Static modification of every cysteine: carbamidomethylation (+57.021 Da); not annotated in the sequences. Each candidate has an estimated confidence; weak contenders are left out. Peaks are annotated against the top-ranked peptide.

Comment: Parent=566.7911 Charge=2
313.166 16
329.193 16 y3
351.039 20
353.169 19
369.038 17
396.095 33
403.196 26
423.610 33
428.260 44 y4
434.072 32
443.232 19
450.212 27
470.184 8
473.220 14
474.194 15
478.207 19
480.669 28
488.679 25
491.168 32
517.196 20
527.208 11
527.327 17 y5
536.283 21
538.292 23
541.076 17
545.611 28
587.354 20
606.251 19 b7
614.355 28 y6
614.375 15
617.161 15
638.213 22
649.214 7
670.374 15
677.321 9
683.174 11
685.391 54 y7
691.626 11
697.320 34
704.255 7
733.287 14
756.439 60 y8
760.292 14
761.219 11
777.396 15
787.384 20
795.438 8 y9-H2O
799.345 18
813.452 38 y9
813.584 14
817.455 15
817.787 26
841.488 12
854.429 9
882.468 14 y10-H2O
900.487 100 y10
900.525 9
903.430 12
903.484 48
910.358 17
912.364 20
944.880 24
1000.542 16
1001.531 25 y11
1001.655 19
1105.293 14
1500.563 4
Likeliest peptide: MTSGAASVVGPR
Conf.: high
Modified residues: none; Monoisotopic mass: 1131.5706 Da; Precursor mass error: -2.6 ppm; Explained intensity: 29%; Bonds covered: 9 of 11; Order taken from the database: G10-R12

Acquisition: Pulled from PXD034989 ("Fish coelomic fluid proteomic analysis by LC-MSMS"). Digestion protease: trypsin. Instrument: timsTOF Pro.